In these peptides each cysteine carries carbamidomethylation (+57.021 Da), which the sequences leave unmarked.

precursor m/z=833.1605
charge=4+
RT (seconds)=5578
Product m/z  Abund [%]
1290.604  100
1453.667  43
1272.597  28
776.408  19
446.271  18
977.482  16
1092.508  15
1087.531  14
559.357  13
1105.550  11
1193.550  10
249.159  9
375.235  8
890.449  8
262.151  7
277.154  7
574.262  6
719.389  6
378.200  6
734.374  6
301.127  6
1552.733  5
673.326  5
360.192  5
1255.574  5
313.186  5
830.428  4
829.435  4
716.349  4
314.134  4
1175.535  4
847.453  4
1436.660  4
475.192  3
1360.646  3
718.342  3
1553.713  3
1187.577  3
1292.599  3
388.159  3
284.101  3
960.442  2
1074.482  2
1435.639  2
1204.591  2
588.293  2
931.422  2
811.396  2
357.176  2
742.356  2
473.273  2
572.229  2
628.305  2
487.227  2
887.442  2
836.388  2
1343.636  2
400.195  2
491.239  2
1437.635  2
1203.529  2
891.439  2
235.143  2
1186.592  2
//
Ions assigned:
y2+: 262.151
y3+: 375.235
y4+: 446.271
y5+: 559.357
y6+: 719.389
y6++: 360.192
y7+: 776.408
y8+: 890.449
y9+: 977.482
y10+: 1092.508
y11+: 1193.550
y12+: 1290.604
y13+: 1453.667
y14+: 1552.733
b2+: 277.154
b3+: 378.200
b6+: 734.374
b7+: 847.453
b10+: 1105.550
y9-NH3+: 960.442
y11-H2O+: 1175.535
y12-H2O+: 1272.597
y13-NH3+: 1436.660
y13-H2O++: 718.342
b4-H2O+: 473.273
b5-NH3+: 588.293
b7-H2O+: 829.435
b7-NH3+: 830.428
b8-NH3+: 887.442
b10-H2O+: 1087.531
b11-NH3+: 1187.577
a2+: 249.159
int. WN: 301.127
int. NVV: 313.186
int. PTD: 314.134
int. LNE: 357.176
int. SWN: 388.159
int. WNV: 400.195
int. SSWN: 475.192
int. SWNV: 487.227
int. PTDSNG: 572.229
Sequences that fit:
* LYTLNELGNSVSSWNVVYPTDSNGCLALSR: confident, 99%
Modifications: only the fixed ones | Monoisotopic mass: 3328.6034 Da | Intensity explained: 87% | Bond coverage: 18 of 29 | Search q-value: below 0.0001 | Protein match: 6-phosphogluconolactonase (SMACR_07732, A0A8S8ZMK4) | Neutral mass: 3328.613 Da

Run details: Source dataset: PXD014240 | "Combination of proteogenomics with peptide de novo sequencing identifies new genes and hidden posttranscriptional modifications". The sample is from Sordaria macrospora. Sample conditions: strain: R19027 (wild type); genotype: wild type; genome: PRJNA391581; material: mycelium; time: 7 days; medium: BMM liquid medium; method: trypsin digestion, pH 8. Digestion protease: trypsin.